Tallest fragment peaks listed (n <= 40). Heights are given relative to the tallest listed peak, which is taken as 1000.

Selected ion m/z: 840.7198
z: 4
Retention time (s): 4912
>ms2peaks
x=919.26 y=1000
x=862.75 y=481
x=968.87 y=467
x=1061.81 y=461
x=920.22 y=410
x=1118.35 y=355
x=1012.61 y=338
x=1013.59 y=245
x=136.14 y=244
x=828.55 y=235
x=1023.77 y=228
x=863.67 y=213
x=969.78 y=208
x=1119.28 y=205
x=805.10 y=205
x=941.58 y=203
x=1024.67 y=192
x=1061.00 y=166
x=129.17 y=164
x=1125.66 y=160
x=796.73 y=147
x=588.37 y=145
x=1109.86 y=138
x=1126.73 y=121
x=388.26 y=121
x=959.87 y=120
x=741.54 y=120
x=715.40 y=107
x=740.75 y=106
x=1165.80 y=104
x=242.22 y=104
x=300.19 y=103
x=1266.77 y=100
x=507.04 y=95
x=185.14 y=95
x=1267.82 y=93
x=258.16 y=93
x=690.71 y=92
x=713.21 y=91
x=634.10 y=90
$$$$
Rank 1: LKETDQILAINGQVLDQTITHQQAISILQK (confidence 99%)
Formula: C147H251N41O48 | Precursor mass error: +1.2 ppm | Intensity explained: 62% | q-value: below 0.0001 | Source protein: Multiple PDZ domain protein (Mpdz, Q8VBX6) | Protein's organism: Mus musculus | Precursor neutral mass: 3358.850 Da
Fragment ions: y3 388.26, y5 588.37, y11 1266.77, y11^2 634.10, y12^2 690.71, y14^2 805.10, y15^2 862.75, y16^2 919.26, y17^2 968.87, y19^2 1061.00, y20^2 1118.35, b2 242.22, b6 715.40, b7 828.55, b8 941.58, b9 1012.61, b9^2 507.04, b10 1125.66, b13^2 713.21, y2-NH3 258.16, y10 or y21-H2O^2 1165.80, b9 iso1 1013.59, b10 iso1 1126.73, y11 iso1 1267.82

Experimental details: The sample under study is from Mus musculus. Conditions of this sample: strain: TX1072 female embryonic stem cell line or derived clone; material: embryonic stem cell nuclear extract; extract: anti-FLAG immunoprecipitation, on-bead digest. Cleavage enzyme: trypsin. The instrument was Orbitrap Fusion, and the fragmentation method was HCD. Low-resolution MS/MS; allow 0.5 m/z on fragment masses.